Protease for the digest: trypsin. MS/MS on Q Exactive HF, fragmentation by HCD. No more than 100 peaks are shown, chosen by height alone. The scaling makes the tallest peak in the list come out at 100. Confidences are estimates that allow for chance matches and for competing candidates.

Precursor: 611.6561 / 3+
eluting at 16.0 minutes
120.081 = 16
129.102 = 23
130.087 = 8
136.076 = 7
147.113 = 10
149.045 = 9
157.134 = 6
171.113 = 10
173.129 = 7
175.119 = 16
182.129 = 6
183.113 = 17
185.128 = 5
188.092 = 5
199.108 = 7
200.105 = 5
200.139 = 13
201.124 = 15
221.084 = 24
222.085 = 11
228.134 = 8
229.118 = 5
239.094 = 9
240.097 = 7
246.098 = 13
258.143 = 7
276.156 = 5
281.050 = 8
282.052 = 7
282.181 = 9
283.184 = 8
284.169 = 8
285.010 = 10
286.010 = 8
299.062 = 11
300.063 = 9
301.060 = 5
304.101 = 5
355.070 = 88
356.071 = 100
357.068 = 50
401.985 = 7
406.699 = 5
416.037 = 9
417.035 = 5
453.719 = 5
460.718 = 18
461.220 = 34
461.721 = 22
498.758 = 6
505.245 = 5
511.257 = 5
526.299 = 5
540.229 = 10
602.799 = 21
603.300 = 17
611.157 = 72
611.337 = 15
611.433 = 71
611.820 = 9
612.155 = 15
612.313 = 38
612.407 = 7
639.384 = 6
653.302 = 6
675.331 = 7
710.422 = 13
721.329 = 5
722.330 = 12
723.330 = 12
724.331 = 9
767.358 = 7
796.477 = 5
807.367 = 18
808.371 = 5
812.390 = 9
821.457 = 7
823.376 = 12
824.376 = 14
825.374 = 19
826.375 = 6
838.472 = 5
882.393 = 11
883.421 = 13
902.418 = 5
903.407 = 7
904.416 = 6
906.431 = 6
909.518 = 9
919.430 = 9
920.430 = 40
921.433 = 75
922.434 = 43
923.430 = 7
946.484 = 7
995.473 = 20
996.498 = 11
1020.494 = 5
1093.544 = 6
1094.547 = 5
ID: LAHDTDATVAQAIELHK (confidence 90%)
PTMs: none; Formula: C79H129N23O27; Monoisotopic mass: 1831.9428 Da; Explained intensity: 12%; Order taken from the database: L1-A2, H3-T8, E14-L15
Ion assignments: y(1) 147.113, y(2) 284.169, y(4) 526.299, y(5) 639.384, y(6) 710.422, y(7) 838.472, y(8) 909.518, b(2) 185.128, b(8) 825.374, b(10) 995.473, y(1)-H2O 129.102, y(1)-NH3 130.087, y(7)-NH3 821.457, b(8)-H2O 807.367, b(9)-H2O 906.431, b(9)-H2O^2+ 453.719, a(2) 157.134, b(8)-H2O isotope 808.371, b(8) isotope 826.375